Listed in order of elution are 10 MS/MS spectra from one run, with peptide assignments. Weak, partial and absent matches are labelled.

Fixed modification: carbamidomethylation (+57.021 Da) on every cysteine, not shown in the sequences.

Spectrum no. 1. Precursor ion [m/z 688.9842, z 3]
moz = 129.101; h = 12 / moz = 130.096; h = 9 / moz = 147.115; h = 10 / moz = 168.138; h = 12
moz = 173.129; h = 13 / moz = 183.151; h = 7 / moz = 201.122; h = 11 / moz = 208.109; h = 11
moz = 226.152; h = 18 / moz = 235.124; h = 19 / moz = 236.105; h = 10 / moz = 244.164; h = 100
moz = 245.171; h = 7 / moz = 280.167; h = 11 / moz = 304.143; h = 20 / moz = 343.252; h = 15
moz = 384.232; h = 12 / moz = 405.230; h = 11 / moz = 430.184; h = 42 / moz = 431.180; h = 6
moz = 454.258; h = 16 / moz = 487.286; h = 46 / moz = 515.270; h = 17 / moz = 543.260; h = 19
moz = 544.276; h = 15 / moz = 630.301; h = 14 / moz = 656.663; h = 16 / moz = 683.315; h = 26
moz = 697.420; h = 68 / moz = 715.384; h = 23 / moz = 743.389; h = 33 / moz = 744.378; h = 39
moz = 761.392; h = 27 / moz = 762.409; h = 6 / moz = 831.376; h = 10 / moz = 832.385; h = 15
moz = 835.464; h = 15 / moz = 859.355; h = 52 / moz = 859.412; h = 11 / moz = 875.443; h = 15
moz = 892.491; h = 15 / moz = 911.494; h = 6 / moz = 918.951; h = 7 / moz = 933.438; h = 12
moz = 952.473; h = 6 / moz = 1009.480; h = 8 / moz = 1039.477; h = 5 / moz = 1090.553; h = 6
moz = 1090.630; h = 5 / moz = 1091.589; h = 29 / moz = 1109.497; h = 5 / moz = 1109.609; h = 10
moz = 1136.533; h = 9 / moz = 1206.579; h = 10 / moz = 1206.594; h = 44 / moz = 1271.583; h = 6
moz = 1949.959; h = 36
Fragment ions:
y1 147.115
y2 244.164
y5 487.286
y7 697.420
y11 1109.497
y12 1206.579
b2 201.122
b8 859.355
b8++ 430.184
y1-H2O 129.101
y2-H2O 226.152
y9-H2O 933.438
b8-H3PO4 761.392
b10-H2O 1039.477
a2 173.129
a8 831.376
prec-NH3+++ 683.315
Suggested sequence: LSSS[Phospho]PHGIPTGSS[Phospho]PIGSVPK (low, 45%) or LSSS[Phospho]PHGIPTGS[Phospho]SPIGSVPK (very low, 20%) or LSS[Phospho]SPHGIPTGSS[Phospho]PIGSVPK (very low, 10%) or LSS[Phospho]SPHGIPTGS[Phospho]SPIGSVPK (very low, 5%)
The fragments leave the site open.

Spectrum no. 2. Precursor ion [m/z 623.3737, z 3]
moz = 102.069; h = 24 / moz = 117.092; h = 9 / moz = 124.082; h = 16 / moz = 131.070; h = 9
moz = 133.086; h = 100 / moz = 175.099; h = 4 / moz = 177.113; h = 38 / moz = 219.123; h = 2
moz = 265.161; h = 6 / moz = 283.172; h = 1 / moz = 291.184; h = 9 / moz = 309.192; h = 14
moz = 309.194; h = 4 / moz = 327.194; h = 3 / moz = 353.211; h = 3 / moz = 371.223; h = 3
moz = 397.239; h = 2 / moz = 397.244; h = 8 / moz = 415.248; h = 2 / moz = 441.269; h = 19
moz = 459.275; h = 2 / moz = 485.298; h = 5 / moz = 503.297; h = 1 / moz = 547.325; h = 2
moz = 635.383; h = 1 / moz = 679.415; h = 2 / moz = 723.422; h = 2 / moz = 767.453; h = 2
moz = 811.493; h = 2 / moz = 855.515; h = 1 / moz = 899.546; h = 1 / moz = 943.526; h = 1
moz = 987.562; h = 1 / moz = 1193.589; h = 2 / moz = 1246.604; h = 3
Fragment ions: no ion series assigned
Suggested sequence: none found

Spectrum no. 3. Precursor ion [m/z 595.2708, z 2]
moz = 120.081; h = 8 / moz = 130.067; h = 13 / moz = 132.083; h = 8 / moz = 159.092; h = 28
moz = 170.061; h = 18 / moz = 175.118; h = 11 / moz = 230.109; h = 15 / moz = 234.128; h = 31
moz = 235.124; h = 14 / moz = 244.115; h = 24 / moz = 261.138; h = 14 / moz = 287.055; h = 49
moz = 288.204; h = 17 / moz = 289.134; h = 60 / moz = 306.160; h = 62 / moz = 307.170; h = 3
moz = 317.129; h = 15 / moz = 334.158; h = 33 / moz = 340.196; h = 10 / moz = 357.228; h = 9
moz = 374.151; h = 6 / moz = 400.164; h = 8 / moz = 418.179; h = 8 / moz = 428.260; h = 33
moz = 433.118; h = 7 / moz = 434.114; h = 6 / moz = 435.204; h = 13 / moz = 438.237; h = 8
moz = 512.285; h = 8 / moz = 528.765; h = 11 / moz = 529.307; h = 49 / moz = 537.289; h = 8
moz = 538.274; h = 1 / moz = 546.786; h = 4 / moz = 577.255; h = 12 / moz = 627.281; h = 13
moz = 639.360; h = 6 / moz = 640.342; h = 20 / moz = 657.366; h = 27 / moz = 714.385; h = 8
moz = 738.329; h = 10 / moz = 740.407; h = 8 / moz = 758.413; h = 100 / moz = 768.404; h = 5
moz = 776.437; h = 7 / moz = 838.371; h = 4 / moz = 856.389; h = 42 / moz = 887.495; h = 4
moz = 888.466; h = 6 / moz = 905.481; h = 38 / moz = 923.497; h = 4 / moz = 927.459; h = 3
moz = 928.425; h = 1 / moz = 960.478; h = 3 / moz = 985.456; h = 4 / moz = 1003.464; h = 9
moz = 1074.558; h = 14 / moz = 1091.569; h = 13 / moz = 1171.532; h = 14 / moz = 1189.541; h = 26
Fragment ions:
y1 175.118
y2 288.204
y5 627.281
y7 856.389
y8 1003.464
b2 334.158
b3 435.204
y3-H3PO4 357.228
y4-H3PO4 428.260
y5-H3PO4 529.307
y6-H3PO4 657.366
y6-NH3 738.329
y7-H3PO4 758.413
y7-H2O 838.371
y8-H3PO4 905.481
y8-H2O 985.456
a2 306.160
prec 1189.541
F immonium 120.081
W immonium 159.092
Suggested sequence: WFTQTAS[Phospho]LR (high, 98%)
Intensity explained: 53%

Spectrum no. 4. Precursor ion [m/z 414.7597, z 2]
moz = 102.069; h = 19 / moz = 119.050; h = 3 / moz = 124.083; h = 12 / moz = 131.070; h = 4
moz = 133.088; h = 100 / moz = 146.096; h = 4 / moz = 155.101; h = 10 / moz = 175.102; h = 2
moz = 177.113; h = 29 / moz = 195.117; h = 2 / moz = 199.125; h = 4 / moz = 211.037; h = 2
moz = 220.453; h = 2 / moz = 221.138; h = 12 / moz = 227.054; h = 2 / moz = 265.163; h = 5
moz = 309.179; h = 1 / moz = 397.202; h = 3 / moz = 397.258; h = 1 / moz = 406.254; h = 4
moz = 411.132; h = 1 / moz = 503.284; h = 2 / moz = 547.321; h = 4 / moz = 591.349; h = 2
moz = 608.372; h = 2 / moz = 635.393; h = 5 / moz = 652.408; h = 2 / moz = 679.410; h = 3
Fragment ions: no ion series assigned
Suggested sequence: unidentified

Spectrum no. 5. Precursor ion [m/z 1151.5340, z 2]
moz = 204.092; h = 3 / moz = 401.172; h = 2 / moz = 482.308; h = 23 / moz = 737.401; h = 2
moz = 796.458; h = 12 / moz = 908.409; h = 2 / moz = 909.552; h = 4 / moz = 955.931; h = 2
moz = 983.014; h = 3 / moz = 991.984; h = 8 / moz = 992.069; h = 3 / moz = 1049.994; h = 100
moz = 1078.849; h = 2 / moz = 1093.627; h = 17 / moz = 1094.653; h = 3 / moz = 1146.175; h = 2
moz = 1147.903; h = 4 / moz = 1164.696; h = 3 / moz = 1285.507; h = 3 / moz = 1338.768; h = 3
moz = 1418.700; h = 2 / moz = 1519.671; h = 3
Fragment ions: no ion series assigned
Suggested sequence: no confident match

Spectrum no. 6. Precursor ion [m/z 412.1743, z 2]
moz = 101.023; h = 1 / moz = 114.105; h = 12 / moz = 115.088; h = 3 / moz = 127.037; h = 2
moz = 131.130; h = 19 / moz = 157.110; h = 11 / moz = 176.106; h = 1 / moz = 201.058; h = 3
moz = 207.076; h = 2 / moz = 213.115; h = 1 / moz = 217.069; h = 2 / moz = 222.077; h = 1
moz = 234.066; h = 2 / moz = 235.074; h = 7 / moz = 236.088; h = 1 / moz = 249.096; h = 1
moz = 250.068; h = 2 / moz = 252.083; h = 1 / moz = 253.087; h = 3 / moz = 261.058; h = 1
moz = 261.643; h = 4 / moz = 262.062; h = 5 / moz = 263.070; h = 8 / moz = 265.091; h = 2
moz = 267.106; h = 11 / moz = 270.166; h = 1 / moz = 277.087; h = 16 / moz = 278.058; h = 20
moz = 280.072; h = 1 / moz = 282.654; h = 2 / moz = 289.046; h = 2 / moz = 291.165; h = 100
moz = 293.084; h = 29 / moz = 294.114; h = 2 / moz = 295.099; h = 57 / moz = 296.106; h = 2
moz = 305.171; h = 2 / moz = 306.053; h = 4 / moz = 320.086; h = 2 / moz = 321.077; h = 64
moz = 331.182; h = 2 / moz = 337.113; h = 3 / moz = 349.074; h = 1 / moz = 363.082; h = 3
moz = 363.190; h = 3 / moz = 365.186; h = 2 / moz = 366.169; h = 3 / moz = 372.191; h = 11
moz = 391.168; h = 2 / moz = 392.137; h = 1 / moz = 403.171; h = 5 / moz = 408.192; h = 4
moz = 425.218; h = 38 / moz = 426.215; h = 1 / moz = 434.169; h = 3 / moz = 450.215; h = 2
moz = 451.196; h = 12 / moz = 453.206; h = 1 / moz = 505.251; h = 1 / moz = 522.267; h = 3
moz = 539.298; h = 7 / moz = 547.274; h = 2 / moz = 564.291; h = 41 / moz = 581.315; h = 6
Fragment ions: no ion series assigned
Suggested sequence: unknown

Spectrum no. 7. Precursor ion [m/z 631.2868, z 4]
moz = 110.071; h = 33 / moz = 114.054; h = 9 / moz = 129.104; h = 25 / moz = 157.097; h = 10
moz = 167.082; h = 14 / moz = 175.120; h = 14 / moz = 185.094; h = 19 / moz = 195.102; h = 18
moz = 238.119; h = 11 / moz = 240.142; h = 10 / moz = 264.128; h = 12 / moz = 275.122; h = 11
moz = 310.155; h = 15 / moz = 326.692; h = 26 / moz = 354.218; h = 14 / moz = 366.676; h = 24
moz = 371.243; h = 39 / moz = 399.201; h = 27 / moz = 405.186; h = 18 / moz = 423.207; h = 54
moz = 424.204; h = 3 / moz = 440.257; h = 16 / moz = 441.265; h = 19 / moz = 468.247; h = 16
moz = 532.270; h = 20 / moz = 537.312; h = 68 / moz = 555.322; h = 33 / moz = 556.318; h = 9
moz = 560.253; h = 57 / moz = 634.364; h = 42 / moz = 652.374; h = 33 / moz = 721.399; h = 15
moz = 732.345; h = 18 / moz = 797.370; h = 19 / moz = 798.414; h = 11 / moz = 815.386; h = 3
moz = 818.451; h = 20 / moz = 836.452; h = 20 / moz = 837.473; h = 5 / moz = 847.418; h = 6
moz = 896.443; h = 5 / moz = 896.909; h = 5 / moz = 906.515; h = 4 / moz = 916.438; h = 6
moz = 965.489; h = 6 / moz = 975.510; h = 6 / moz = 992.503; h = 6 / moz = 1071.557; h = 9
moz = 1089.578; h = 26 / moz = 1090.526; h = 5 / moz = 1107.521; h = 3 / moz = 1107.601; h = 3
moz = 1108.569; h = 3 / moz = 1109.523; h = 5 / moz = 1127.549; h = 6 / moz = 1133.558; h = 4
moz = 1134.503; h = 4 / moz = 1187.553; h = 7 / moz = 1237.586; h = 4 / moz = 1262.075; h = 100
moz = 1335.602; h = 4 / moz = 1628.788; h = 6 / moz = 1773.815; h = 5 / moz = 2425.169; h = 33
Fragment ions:
y1 175.120
y3 371.243
y6 732.345
y6++ 366.676
y8 916.438
y11 1187.553
b1 114.054
b2 185.094
b4 423.207
b5 560.253
b13 1335.602
y3-NH3 354.218
y4-H3PO4 440.257
y5-H3PO4 537.312
y6-H3PO4 634.364
y7-H3PO4 721.399
y8-H3PO4 818.451
y10-H3PO4 992.503
y11-H3PO4 1089.578
b2-H2O 167.082
b4-H2O 405.186
b8-H3PO4 797.370
b12-H3PO4 1109.523
b13-H3PO4 1237.586
a2 157.097
a5 532.270
internal ATH 310.155
H immonium 110.071
Suggested sequence: [Acetyl]-AATHHPAS[Phospho]PTGGKPSSPSPPS[Phospho]PVR (low, 60%) or [Acetyl]-AATHHPASPT[Phospho]GGKPSSPSPPS[Phospho]PVR (very low, 35%)
The fragments leave the site open.

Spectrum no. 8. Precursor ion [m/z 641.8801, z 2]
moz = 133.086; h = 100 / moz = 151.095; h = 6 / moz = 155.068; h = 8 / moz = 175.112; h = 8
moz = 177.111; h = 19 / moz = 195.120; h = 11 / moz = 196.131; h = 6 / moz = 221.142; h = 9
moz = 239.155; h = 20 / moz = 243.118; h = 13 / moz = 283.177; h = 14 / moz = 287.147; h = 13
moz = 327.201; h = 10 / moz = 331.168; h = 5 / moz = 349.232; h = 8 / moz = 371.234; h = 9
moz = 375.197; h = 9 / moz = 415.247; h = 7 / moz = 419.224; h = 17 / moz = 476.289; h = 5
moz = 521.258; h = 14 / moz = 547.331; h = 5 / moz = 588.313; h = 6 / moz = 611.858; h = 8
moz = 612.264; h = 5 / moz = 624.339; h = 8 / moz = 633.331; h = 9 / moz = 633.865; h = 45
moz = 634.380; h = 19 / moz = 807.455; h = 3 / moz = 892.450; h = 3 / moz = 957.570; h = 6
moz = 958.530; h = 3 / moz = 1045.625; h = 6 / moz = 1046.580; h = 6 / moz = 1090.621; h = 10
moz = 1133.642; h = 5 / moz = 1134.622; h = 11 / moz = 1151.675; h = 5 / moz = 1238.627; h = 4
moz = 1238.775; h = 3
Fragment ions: no ion series assigned
Suggested sequence: no confident match

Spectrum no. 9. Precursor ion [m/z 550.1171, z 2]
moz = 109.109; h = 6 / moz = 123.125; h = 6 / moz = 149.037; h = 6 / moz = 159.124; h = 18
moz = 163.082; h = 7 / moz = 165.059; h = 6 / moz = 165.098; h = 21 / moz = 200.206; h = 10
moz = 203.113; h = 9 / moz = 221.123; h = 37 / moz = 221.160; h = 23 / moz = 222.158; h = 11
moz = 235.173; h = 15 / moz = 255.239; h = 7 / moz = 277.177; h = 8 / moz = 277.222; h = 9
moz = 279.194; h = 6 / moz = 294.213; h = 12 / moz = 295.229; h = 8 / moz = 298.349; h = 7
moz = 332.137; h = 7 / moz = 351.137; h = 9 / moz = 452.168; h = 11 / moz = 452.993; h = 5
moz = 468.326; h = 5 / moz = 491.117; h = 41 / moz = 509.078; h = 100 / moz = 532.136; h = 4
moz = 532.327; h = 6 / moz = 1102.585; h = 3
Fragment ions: no ion series assigned
Suggested sequence: no peptide assigned

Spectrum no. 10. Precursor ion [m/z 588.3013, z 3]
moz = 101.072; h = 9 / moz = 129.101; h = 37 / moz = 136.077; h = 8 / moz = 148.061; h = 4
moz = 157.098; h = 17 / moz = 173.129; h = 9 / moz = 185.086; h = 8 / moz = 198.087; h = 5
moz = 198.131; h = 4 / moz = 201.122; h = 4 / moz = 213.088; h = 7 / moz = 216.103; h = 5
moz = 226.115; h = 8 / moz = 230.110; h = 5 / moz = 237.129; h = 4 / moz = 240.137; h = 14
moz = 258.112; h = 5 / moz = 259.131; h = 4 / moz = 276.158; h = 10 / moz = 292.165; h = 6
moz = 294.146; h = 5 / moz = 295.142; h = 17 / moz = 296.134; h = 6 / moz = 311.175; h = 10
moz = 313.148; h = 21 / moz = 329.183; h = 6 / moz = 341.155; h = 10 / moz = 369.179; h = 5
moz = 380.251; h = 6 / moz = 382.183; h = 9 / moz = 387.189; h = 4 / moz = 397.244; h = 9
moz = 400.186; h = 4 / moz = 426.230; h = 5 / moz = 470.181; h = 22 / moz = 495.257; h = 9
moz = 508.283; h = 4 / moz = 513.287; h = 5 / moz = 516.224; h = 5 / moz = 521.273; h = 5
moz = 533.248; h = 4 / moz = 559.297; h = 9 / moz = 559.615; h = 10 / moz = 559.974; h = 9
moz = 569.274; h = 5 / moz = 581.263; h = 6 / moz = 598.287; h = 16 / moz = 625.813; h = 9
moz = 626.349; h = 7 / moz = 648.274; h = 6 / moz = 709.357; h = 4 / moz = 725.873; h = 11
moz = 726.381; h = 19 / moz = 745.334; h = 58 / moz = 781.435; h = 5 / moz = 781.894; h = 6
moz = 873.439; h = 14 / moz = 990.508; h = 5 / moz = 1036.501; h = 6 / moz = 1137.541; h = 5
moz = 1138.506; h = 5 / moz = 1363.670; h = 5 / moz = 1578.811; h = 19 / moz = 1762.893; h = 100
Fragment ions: no ion series assigned
Suggested sequence: unidentified

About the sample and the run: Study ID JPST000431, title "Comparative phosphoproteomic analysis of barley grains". Recorded for this sample: organism: Hordeum vulgare; material: seed embryo; extract: phosphopeptide enrichment (HAMMOC). Proteins were cut into peptides with trypsin. Source instrument: TripleTOF 5600.